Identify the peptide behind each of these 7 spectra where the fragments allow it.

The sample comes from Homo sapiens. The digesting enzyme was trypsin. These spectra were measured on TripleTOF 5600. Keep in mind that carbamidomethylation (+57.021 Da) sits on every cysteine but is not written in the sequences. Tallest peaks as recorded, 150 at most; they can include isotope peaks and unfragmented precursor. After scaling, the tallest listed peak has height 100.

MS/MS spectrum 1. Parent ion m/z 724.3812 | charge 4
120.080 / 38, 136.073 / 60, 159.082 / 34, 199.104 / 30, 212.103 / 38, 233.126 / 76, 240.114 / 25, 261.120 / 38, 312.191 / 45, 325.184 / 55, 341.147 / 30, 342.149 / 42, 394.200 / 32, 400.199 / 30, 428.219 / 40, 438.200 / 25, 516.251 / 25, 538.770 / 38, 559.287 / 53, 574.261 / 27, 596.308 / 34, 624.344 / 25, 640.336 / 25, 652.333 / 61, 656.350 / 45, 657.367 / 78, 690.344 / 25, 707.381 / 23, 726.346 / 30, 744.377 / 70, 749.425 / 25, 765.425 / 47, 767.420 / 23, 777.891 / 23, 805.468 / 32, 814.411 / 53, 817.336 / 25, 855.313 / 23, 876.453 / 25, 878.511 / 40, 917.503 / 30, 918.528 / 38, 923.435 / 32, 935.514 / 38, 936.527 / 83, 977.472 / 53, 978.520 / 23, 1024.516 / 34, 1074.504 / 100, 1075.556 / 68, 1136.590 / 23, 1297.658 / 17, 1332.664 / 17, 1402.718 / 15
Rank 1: TPLPNEILGPVEQYLGVPYASPPTGER (0.90)
Chemical formula: C132H204N32O41; Theoretical neutral mass: 2893.4862 Da; Precursor mass error: +3.3 ppm; Bonds covered: 11 of 26; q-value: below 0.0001; Neutral mass: 2893.496 Da
Ion assignments:
- b2, 199.10
- b3, 312.19
- PNE internal, 341.15
- PYASP internal, 516.25
- y5, 559.29
- b6, 652.33
- y6, 656.35
- y7-NH3, 726.35
- b7, 765.43
- y8, 814.41
- b8, 878.51
- b9-H2O, 917.50
- b9, 935.51
- y9, 977.47
- y10, 1074.50

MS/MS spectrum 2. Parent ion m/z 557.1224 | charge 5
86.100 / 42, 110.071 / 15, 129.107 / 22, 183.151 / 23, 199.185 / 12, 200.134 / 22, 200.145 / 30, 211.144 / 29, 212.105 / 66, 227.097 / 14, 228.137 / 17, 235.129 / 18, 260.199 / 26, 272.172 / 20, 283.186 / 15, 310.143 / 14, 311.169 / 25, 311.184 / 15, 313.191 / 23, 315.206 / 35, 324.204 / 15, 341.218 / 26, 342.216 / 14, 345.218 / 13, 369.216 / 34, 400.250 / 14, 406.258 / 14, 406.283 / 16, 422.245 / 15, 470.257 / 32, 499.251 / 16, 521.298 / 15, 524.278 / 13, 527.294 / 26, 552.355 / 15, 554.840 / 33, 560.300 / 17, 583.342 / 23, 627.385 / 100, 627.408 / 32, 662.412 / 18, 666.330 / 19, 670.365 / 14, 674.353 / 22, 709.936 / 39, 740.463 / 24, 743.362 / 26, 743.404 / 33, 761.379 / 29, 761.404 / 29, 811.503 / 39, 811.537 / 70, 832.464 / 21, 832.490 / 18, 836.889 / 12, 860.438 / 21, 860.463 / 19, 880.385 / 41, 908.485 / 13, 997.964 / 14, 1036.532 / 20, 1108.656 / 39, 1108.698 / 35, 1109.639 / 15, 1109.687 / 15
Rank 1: NLLEISGPETVPLPNVPSIALPSKPAK (0.90)
Chemical formula: C127H213N31O38; Theoretical neutral mass: 2780.5688 Da; Precursor mass error: +2.5 ppm; Bonds covered: 10 of 26; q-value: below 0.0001; Neutral mass: 2780.576 Da
Ion assignments:
- b2, 228.14
- PNV internal, 311.17
- y3, 315.21
- b3, 341.22
- y8^2, 406.26
- b4, 470.26
- y11^2, 554.84
- b5, 583.34
- y6, 627.39
- b6, 670.37
- y7, 740.46
- y8, 811.50
- b10-H2O, 1036.53
- y11, 1108.66

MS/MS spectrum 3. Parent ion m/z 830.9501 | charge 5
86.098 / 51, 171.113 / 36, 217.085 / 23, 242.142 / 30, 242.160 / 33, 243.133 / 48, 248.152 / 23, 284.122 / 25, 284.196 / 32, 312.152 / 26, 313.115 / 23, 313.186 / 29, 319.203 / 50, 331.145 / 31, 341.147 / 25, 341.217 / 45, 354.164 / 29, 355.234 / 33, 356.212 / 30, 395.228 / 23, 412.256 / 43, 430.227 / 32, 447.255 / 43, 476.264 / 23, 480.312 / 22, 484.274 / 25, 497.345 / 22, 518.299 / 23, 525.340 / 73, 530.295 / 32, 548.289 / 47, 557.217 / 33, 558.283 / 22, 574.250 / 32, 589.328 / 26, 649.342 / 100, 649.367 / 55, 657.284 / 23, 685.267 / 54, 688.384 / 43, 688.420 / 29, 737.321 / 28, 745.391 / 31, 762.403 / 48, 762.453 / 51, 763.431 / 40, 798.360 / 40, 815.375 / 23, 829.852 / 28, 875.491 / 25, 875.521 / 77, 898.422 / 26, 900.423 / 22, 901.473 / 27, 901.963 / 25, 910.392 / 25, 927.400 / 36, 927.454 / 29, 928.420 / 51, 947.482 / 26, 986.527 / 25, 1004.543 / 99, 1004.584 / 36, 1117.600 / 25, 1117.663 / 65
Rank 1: LGLGIDEDDPTADDTSAAVTEEMPPLEGDDDTSRMEEVD (0.60)
Neutral mass: 4149.714 Da
Ion assignments:
- imm. L/I, 86.10
- b2, 171.11
- b3, 284.20
- b4, 341.22
- b9, 928.42

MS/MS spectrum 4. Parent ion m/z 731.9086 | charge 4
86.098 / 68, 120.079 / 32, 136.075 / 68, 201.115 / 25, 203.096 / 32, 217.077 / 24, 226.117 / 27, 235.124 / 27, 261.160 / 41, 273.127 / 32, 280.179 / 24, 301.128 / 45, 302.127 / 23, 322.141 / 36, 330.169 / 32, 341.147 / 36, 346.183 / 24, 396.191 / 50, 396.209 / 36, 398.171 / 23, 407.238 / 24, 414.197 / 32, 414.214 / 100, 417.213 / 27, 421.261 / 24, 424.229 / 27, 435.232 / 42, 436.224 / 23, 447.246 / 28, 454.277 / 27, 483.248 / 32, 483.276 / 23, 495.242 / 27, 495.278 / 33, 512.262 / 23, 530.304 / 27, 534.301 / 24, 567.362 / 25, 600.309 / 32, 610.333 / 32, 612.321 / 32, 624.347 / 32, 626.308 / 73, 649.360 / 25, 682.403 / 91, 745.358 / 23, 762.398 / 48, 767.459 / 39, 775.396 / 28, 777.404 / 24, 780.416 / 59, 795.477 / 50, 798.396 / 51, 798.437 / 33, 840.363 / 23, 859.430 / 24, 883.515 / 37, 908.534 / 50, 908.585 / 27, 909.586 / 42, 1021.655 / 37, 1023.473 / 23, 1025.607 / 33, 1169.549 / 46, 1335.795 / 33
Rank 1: ASYIIVPQDGIFSPTSNLLLLDLGHLK (0.90)
Chemical formula: C136H218N32O39; Theoretical neutral mass: 2923.6059 Da; Precursor mass error: -0.2 ppm; Bonds covered: 9 of 26; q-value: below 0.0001; Neutral mass: 2923.605 Da
Ion assignments:
- imm. L/I, 86.10
- imm. F, 120.08
- imm. Y, 136.08
- b3, 322.14
- PQD internal, 341.15
- PQDG internal, 398.17
- QDGI internal, 414.20
- b4-H2O, 417.21
- b4, 435.23
- y4, 454.28
- b5-H2O, 530.30
- y5, 567.36
- y6, 682.40
- y14^2, 767.46
- y7, 795.48
- y9, 1021.66
- y12, 1335.80

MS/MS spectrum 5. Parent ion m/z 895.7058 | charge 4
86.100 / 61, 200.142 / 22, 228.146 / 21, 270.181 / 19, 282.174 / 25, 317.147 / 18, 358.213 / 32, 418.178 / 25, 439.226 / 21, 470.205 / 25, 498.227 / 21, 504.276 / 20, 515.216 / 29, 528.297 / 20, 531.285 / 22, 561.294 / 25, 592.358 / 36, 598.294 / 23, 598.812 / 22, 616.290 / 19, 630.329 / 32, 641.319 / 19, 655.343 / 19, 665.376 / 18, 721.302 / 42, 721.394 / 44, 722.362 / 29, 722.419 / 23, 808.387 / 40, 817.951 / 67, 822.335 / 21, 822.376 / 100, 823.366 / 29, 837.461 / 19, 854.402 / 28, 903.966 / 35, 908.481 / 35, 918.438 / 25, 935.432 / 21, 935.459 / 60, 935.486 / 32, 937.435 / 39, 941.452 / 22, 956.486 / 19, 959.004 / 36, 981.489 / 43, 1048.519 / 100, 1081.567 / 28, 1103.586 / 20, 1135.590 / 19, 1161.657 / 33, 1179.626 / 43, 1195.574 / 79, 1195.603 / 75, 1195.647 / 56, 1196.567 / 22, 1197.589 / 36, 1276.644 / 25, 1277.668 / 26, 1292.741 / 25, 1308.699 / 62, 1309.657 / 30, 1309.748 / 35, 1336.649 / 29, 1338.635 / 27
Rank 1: SACVLVSDILGSATGDVQPTMNAIASLAATGLHPGGK (0.90)
Chemical formula: C152H255N43O52S2; Theoretical neutral mass: 3578.8073 Da; Precursor mass error: -3.7 ppm; Bonds covered: 10 of 36; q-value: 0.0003; Neutral mass: 3578.794 Da
Ion assignments:
- imm. L/I, 86.10
- y4, 358.21
- b4, 418.18
- b6, 630.33
- y7, 665.38
- y9, 837.46
- y19^2, 903.97
- y10, 908.48
- y20-H2O^2, 959.00
- y23^2, 1103.59
- y13-H2O, 1161.66
- y13, 1179.63
- y14, 1292.74
- y28-NH3^2, 1309.66

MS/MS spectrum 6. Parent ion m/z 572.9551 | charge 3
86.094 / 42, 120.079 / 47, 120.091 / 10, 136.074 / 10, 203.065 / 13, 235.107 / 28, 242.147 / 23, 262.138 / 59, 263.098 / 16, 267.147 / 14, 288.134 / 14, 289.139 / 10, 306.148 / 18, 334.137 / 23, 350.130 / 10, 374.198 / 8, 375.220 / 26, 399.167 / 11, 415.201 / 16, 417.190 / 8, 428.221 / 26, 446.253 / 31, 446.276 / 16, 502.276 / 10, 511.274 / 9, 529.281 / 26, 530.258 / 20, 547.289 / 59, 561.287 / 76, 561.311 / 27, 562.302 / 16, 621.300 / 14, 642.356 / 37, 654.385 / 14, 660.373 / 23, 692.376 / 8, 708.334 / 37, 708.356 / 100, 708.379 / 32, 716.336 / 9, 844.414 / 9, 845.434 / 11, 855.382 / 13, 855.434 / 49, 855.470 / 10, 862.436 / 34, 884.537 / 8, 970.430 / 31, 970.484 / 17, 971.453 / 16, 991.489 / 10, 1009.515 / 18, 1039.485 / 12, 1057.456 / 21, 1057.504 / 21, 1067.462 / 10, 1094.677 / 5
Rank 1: IQFGTLSDFFDALDK (0.99)
Chemical formula: C80H117N17O25; Theoretical neutral mass: 1715.8407 Da; Precursor mass error: +1.6 ppm; Bonds covered: 9 of 14; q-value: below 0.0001; Neutral mass: 1715.843 Da
Ion assignments:
- imm. L/I, 86.09
- imm. F, 120.08
- SD internal, 203.07
- b2, 242.15
- y2, 262.14
- FDA internal, 334.14
- y3, 375.22
- y7^2, 428.22
- y4, 446.25
- b5-H2O, 529.28
- b5-NH3, 530.26
- b5, 547.29
- y5, 561.29
- b6-H2O, 642.36
- b6, 660.37
- y6, 708.36
- b8-H2O, 844.41
- y7, 855.43
- b8, 862.44
- b9-H2O, 991.49
- b9, 1009.52
- y9-H2O, 1039.49
- y9, 1057.50

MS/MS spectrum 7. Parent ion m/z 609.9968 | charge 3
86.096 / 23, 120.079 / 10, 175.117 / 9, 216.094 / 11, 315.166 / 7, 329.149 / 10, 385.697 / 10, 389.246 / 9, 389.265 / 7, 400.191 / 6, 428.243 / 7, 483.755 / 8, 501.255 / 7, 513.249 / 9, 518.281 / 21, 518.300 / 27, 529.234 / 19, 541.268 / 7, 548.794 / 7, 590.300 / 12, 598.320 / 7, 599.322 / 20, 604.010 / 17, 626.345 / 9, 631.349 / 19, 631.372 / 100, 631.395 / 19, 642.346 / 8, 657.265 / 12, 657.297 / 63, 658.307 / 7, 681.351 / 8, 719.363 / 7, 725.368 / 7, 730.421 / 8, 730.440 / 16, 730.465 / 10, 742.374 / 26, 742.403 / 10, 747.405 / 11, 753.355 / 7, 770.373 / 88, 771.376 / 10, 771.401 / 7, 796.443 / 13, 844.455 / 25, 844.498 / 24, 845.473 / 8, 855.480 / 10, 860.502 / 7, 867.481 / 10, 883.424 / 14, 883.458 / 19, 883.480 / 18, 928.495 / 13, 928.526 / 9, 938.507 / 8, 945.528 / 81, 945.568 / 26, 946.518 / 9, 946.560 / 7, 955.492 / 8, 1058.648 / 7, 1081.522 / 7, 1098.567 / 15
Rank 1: QRDEQLLTNVLETLR (0.99)
Chemical formula: C77H134N24O27; Theoretical neutral mass: 1826.9850 Da; Precursor mass error: -9.0 ppm; Bonds covered: 11 of 14; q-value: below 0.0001; Neutral mass: 1826.969 Da
Ion assignments:
- imm. L/I, 86.10
- y1, 175.12
- TNV internal, 315.17
- b5^2, 329.15
- b6^2, 385.70
- y3, 389.25
- b3, 400.19
- b8-H2O^2, 483.76
- y4-NH3, 501.26
- y4, 518.30
- b4, 529.23
- b9-NH3^2, 541.27
- b10-H2O^2, 590.30
- b10^2, 599.32
- prec-H2O^3, 604.01
- y5, 631.37
- b5, 657.30
- b5+i, 658.31
- y6, 730.44
- b6-NH3, 753.36
- b6, 770.37
- b6+i, 771.38
- y7, 844.50
- b7, 883.46
- y8-NH3, 928.50
- y8, 945.53
- b9-NH3, 1081.52
- b9, 1098.57